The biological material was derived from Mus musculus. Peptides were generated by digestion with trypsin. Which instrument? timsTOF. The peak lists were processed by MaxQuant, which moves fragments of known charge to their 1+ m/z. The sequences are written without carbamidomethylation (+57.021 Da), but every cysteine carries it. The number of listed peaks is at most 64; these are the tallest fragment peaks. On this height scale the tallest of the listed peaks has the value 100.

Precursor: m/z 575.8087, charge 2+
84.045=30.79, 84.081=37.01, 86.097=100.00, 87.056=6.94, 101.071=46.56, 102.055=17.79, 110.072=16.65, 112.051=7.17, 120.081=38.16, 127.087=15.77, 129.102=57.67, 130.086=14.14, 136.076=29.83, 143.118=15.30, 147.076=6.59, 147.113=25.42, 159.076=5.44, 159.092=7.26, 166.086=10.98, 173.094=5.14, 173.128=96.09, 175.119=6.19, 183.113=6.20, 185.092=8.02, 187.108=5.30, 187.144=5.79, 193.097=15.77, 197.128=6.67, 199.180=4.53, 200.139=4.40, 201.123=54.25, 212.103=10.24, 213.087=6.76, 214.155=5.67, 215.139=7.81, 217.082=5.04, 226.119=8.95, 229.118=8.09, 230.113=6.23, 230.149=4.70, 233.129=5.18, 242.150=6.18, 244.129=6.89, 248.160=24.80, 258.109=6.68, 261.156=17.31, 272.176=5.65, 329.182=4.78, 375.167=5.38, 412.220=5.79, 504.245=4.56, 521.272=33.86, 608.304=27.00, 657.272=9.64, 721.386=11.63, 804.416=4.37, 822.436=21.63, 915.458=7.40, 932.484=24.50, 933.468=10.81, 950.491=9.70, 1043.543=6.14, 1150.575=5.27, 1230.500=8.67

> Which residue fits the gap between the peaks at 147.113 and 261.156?
A residue mass of 114.043, that of asparagine (N), matches the observed gap of 114.043.

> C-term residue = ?
K = lysine.

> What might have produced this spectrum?
SLQTLSPYNK (99%)

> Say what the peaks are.
84.045  imm Q-NH3
84.081  imm K-NH3
86.097  imm L/I
87.056  imm N
101.071  imm Q
129.102  y1-H2O
130.086  y1-NH3
136.076  imm Y
147.113  y1
173.128  a2
183.113  b2-H2O
185.092  int SP
187.144  int TL-CO
197.128  int TL-H2O
201.123  b2
212.103  int QT-H2O
214.155  int LQ-CO
215.139  int TL
230.113  int QT
242.150  int LQ
244.129  y2-NH3
261.156  y2
329.182  b3
375.167  int PYN
412.220  b4-H2O
504.245  y4-NH3
521.272  y4
608.304  y5
721.386  y6
822.436  y7
932.484  y8-H2O
933.468  y8-NH3
950.491  y8

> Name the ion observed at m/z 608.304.
The ion observed at m/z 608.304 is y5. It represents the last 5 residues (SPYNK), charge 1+.

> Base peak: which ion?
The annotation at m/z 86.097 is imm L/I, which stands for the immonium ion of leucine or isoleucine.

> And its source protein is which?
Bile salt-activated lipase (Cel, Q64285), residues 221 to 230.